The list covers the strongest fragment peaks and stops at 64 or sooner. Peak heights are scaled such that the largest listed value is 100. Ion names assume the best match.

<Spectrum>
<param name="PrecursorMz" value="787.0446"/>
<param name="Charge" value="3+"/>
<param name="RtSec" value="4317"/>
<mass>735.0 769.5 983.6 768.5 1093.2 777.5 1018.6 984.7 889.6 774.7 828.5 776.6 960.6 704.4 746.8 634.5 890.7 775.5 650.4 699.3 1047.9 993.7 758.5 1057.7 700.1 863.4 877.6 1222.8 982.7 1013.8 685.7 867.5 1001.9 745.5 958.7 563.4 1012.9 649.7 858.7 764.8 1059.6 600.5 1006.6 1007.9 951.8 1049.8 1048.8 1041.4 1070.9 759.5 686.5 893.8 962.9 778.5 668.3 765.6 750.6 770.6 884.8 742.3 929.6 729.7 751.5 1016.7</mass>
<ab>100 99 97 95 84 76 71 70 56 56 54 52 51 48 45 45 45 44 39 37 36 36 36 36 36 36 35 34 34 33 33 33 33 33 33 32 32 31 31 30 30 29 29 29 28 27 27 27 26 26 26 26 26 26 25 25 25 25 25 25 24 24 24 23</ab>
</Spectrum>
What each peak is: y5 (563.4) | y6 (634.5) | b13-H2O++ (668.3) | b7 (704.4) | b14++ (742.3) | y14++ (746.8) | y15++ (828.5) | b16++ (863.4) | b8 (867.5) | y8 (877.6) | y16++ (884.8) | y17++ (958.7) | y18++ (1001.9) | y9 (1006.6) | b19++ (1007.9) | b20++ (1057.7) | b21++ (1093.2)
Possible sequences:
1. EGGISFIYGSQTIENEAAM[Oxidation]VAR [90%]
Mods: oxidation on M19; Formula: C101H159N27O36S; Theoretical neutral mass: 2358.1162 Da; Mass error: -1.8 ppm; Bond coverage: 12 of 21; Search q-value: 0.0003; Taxon: Clostridioides difficile; Neutral mass: 2358.112 Da; Order taken from the database: E1-I4, G9-I13, N15-E16, A18-M19

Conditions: Organism(s): Clostridioides difficile 630. Sample conditions: strain: 630Δerm; material: cells; extract: cytosolic protein fraction; medium: brain heart infusion (BHI) complex medium; time: late exponential phase; internal standard: 15N-labelled cells grown on 15N-CDCM. Digestion: trypsin. Which instrument and fragmentation? LTQ Orbitrap Velos and CID. Low-resolution MS/MS; allow 0.5 m/z on fragment masses.